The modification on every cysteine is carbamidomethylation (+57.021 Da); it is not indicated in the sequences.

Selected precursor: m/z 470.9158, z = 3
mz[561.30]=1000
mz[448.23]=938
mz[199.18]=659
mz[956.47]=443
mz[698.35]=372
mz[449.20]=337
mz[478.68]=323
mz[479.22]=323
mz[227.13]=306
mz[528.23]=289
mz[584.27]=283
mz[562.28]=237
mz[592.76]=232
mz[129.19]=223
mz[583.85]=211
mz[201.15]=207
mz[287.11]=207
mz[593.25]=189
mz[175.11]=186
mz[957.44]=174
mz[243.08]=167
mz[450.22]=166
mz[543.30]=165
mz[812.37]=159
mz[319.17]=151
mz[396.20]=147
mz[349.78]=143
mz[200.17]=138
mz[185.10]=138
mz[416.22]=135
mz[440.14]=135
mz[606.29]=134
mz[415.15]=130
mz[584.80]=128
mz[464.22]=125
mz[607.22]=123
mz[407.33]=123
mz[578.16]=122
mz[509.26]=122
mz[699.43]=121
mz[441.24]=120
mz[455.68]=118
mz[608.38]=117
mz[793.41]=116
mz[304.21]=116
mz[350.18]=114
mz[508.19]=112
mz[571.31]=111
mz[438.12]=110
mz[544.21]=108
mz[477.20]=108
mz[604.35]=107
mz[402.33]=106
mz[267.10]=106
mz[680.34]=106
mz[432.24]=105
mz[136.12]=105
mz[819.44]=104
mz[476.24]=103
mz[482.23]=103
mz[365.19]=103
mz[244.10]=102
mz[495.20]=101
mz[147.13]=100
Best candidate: LLEVGSNHIGSRE 0.99
Chemical formula: C59H99N19O21
Theoretical neutral mass: 1409.7263 Da
Precursor error: -0.5 ppm
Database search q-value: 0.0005
Source protein: Uncharacterized protein (Tery_4450, Q10WD7)
Residues: 95-107
Taxon: Trichodesmium erythraeum
Observed mass: 1409.726 Da
Peak identities: 199.18 = a2, 227.13 = b2, 287.11 = y2-NH3, 304.21 = y2, 349.78 = y6 2+, 448.23 = y4, 449.20 = y4 M+1, 478.68 = y9 2+, 482.23 = b9 2+, 528.23 = y10 2+, 543.30 = y5-H2O, 561.30 = y5, 562.28 = y5 M+1, 592.76 = y11 2+, 698.35 = y6, 699.43 = y6 M+1, 812.37 = y7, 956.47 = y9, 957.44 = y9 M+1

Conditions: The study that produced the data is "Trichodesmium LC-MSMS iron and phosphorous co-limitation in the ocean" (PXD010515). The analysed material came from Trichodesmium erythraeum IMS101. Sample conditions: strain: IMS101. Protein cleavage by trypsin. For these measurements the instrument was Orbitrap Fusion. Fragment tolerance: 0.5 m/z.